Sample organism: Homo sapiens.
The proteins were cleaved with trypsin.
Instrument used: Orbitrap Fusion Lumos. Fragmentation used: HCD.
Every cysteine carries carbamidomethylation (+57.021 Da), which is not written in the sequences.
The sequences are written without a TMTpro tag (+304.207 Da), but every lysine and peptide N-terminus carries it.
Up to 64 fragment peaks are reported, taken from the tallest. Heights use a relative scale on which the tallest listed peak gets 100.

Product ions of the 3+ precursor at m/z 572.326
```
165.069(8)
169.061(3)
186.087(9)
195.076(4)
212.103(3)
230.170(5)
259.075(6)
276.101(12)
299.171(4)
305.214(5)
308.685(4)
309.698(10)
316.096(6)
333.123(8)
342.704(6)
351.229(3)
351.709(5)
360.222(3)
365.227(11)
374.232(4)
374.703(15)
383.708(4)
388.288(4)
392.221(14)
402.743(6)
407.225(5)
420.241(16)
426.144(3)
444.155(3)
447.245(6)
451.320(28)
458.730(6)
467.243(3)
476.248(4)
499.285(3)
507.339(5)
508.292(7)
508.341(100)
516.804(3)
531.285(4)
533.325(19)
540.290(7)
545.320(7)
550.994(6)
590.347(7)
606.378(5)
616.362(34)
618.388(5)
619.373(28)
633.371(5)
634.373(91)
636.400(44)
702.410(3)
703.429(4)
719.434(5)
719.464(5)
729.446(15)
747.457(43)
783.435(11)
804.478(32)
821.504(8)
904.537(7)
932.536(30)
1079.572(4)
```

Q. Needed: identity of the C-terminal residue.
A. Lysine, symbol K.

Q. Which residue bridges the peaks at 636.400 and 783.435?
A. Measured gap 147.035 versus residue mass 147.035: a match to methionine (M) with oxidation.

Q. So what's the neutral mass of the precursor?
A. The value is 1713.956 Da, the product of (m/z − 1.00728) and 3.

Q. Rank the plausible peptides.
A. DLTIGQM(+15.99)QGK
ID confidence: very strong, 99%
Could also be: -

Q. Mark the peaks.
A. 186.087 -> int. GQ, 276.101 -> int. QM(+15.99), 299.171 -> int. IGQ, 305.214 -> tag ion, 333.123 -> int. GQM(+15.99), 360.222 -> y4-CH4SO++, 383.708 -> y4-NH3++, 392.221 -> y4++, 420.241 -> b1, 451.320 -> y1, 476.248 -> y6-NH3++, 508.341 -> y2, 533.325 -> b2, 550.994 -> parent-CH4SO+++, 606.378 -> a3, 616.362 -> b3-H2O, 618.388 -> y3-H2O, 619.373 -> y3-NH3, 634.373 -> b3, 636.400 -> y3, 719.434 -> y4-CH4SO, 719.464 -> a4, 729.446 -> b4-H2O, 747.457 -> b4, 783.435 -> y4, 804.478 -> b5, 904.537 -> a6, 932.536 -> b6, 1079.572 -> b7

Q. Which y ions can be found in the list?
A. y1, y2, y3 and y4.

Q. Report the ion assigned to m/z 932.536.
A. That's b6 at m/z 932.536, in other words the first 6 residues (DLTIGQ), charge 1+.